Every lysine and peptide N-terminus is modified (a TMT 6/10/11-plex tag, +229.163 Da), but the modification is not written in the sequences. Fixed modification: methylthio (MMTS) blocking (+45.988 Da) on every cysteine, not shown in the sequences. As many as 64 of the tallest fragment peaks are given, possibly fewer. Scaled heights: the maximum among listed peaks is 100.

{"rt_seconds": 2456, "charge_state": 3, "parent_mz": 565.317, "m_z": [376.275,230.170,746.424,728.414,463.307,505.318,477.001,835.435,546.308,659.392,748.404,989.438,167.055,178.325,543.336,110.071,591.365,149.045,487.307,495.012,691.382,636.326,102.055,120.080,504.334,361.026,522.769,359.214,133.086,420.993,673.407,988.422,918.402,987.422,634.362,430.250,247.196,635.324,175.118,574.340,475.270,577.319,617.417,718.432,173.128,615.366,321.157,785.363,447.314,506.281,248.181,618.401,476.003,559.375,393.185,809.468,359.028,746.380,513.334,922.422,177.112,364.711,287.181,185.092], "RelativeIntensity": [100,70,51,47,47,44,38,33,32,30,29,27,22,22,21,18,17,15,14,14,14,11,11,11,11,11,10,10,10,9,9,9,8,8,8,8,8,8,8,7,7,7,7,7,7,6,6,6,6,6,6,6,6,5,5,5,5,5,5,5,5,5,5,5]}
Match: SASALSISGGEEK - near certain
Mods: only the fixed ones | Bond coverage: 10 of 12 | Measured neutral mass: 1692.929 Da
Fragment annotation: 102.055 E immonium, 230.170 cleaved tag, 376.275 y1, 475.270 b3, 487.307 y2-H2O, 505.318 y2, 546.308 b4, 634.362 y3, 659.392 b5, 691.382 y4, 718.432 a6, 728.414 b6-H2O, 746.424 b6, 748.404 y5, 835.435 y6

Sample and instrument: The sample material stems from Mus musculus. Recorded for this sample: strain: C57BL/6J; material: quadriceps muscle; extract: TiO2 phosphopeptide enrichment (acetyl-lysine flow-through); sex: female; mixed groups: young, aged, aged + Corylin, pooled reference. Protease for the digest: trypsin. The instrument was Orbitrap Fusion Lumos.